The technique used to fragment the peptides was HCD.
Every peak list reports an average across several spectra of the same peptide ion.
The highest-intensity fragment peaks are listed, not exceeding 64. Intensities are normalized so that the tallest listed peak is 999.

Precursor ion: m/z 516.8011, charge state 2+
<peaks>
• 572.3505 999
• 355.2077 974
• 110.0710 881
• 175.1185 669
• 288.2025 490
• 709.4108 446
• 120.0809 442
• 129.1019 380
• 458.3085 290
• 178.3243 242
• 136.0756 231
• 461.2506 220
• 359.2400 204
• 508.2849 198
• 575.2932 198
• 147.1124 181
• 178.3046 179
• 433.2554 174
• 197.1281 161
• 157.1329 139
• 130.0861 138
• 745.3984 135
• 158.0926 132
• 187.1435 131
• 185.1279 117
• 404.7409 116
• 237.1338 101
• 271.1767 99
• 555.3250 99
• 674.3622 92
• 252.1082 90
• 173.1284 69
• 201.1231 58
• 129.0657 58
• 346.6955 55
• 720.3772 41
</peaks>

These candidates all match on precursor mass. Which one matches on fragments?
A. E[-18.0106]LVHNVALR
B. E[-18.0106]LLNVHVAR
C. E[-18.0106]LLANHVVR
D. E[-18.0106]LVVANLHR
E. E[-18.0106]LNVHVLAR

Choice A (E[-18.0106]LVHNVALR). Counting the matched b and y ions gives 12 for A, 2 for B, 2 for C, 4 for D and 6 for E.

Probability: 0.99
Fragment matches: {"110.0710": "Imm-H", "157.1329": "internal-AL-28", "158.0926": "y1-17", "175.1185": "y1", "185.1279": "internal-AL", "197.1281": "a2", "237.1338": "internal-VH", "252.1082": "internal-HN", "271.1767": "y2-17", "288.2025": "y2", "346.6955": "y6-17(2+)", "355.2077": "y6(2+)", "359.2400": "y3", "404.7409": "y7(2+)", "433.2554": "a4", "458.3085": "y4", "461.2506": "b4", "508.2849": "precursor-17(2+)", "555.3250": "y5-17", "572.3505": "y5", "575.2932": "b5", "674.3622": "b6", "709.4108": "y6", "745.3984": "b7"}